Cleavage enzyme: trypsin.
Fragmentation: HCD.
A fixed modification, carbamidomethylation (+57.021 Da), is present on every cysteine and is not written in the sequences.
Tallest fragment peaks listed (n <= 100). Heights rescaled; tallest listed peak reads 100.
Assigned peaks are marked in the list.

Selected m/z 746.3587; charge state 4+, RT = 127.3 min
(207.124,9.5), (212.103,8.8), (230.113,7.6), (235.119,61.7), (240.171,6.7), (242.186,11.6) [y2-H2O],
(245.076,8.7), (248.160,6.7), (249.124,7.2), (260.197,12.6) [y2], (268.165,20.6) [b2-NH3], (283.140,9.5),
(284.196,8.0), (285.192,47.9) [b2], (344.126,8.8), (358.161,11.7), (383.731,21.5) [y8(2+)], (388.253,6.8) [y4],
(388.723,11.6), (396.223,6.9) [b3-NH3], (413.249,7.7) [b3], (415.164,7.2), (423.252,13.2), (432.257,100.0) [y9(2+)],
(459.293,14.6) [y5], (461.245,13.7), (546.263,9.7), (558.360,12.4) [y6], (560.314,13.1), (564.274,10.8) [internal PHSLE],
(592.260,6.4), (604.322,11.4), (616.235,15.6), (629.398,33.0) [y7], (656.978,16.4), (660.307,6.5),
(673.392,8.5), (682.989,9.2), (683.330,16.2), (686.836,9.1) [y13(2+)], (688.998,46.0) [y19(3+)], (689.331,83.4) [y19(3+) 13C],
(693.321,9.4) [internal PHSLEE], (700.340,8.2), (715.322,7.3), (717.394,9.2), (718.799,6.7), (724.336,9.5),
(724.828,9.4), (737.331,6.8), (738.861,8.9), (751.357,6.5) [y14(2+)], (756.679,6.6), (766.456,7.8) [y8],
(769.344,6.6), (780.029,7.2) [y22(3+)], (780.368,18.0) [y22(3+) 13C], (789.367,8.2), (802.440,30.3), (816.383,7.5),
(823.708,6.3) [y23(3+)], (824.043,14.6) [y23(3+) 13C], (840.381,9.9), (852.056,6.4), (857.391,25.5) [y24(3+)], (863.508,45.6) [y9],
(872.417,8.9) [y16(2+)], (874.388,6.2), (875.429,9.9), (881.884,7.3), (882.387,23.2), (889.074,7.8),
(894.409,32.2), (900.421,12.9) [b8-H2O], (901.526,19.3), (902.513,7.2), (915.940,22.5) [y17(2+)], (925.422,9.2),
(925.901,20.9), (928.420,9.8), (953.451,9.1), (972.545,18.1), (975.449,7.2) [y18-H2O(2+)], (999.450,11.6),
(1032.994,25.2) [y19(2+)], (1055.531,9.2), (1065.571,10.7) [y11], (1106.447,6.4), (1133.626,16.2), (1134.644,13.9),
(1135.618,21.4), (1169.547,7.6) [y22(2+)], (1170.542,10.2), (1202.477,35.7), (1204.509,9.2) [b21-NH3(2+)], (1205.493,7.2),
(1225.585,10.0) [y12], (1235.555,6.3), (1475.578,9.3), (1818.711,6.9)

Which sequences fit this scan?
[Carbamyl]-LKQTMASDPHSLEEFCSDPHAVAGALK
Probability correct: 99%

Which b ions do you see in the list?
b2 and b3.